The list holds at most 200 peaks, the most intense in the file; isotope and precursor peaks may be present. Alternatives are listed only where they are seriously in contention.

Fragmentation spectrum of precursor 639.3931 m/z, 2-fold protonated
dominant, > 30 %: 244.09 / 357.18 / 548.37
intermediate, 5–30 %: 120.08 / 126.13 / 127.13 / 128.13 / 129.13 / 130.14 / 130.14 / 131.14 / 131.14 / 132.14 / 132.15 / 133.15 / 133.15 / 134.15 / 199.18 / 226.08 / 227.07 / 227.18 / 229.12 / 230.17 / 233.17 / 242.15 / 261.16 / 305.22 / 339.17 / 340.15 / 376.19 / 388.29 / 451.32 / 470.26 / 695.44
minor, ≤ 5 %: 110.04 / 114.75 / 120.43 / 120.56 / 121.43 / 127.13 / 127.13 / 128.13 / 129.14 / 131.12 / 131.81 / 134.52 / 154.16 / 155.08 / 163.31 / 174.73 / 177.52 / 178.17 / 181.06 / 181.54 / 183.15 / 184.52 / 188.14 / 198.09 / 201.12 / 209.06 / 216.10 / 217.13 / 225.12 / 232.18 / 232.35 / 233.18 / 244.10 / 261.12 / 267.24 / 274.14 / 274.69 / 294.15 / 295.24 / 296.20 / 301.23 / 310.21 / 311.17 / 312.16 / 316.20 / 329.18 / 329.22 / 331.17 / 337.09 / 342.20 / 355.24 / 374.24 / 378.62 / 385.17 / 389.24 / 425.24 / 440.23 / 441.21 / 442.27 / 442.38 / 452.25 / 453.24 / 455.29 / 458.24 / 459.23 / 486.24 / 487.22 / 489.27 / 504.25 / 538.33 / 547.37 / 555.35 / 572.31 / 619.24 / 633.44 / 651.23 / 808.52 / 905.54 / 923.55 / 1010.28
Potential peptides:
- LLQDLFPK[+304.2071], 99%
PTMs: a TMTpro tag on K8
Chemical formula: C55[13C]7H101N11[15N]2O15
Theoretical neutral mass: 1276.7716 Da
Precursor error: +0.1 ppm
Matched intensity: 77%
Neutral mass: 1276.772 Da
Peak annotations: imm. F (120.08), tag reporter (126.13), tag reporter (127.13), tag reporter (127.13), tag reporter (127.13), tag reporter (128.13), tag reporter (128.13), tag reporter (129.13), tag reporter (129.14), tag reporter (130.14), tag reporter (130.14), tag reporter (131.14), tag reporter (131.14), tag reporter (132.14), tag reporter (132.15), tag reporter (133.15), tag reporter (133.15), tag reporter (134.15), a2 (199.18), internal DL-CO (201.12), internal QD-CO (216.10), b2 (227.18), internal DL (229.12), internal LF-CO (233.17), internal LQ (242.15), internal QD (244.09), internal LF (261.16), intact tag (305.22), b3 (355.24), internal LQD (357.18), internal DLF (376.19), a4 (442.27), y1 (451.32), b4-H2O (452.25), b4-NH3 (453.24), b4 (470.26), internal QDLF (504.25), y2 (548.37), y3 (695.44), y4 (808.52), y5-H2O (905.54), y5 (923.55)

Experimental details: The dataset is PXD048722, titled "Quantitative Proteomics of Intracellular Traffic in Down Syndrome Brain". This one is from Mus musculus. The sample: strain: Ts65Dn x B6C3F1 offspring; material: cerebral cortex synaptic fraction; extract: Triton-insoluble synaptic fraction. Proteolysis was carried out with trypsin. The spectra were recorded on Orbitrap Fusion.